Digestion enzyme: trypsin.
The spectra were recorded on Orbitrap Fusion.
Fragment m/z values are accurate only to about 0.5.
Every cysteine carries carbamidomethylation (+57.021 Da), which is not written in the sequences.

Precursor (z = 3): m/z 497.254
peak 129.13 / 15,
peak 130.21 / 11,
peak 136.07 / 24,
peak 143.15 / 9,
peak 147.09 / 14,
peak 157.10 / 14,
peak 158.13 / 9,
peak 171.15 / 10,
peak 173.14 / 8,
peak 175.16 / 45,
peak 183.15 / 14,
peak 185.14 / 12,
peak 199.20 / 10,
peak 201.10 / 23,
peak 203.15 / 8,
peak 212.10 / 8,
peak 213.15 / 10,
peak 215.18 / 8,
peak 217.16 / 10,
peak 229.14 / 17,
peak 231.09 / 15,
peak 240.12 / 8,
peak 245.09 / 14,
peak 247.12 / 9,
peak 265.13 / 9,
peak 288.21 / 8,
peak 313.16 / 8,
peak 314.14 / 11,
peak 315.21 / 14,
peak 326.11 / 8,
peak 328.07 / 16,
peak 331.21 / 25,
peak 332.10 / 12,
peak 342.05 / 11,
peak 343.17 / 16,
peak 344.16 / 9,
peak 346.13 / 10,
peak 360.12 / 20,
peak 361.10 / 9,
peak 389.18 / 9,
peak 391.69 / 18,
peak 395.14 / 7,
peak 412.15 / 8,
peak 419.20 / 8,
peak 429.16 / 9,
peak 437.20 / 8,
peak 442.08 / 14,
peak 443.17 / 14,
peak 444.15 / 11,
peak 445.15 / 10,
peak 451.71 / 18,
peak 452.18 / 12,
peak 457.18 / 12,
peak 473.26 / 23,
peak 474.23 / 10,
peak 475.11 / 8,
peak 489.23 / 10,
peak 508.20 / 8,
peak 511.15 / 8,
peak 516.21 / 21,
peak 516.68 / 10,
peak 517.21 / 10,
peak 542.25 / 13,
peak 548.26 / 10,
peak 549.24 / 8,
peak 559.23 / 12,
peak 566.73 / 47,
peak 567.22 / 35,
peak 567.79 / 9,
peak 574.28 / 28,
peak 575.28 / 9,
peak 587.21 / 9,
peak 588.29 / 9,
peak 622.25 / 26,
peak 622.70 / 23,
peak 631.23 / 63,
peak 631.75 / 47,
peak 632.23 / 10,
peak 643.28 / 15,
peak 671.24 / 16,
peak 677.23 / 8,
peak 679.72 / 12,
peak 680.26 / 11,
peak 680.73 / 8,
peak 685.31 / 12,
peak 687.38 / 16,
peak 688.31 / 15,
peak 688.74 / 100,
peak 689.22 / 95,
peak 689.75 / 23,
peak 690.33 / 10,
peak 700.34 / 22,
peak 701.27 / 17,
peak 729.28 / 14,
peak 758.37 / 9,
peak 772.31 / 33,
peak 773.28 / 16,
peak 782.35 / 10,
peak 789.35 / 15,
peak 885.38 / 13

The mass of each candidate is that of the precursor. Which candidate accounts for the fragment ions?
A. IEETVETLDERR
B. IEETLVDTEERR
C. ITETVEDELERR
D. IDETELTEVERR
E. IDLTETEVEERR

D, that is, IDETELTEVERR. Match counts for b and y ions: 11 for A, 8 for B, 9 for C, 15 for D and 9 for E.

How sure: very high
Matched peaks:
y1	175.16
a2	201.10
b2	229.14
y2-H2O	313.16
y2	331.21
y6++	395.14
y9++	566.73
b5	588.29
y10++	631.23
y11++	688.74
y6	789.35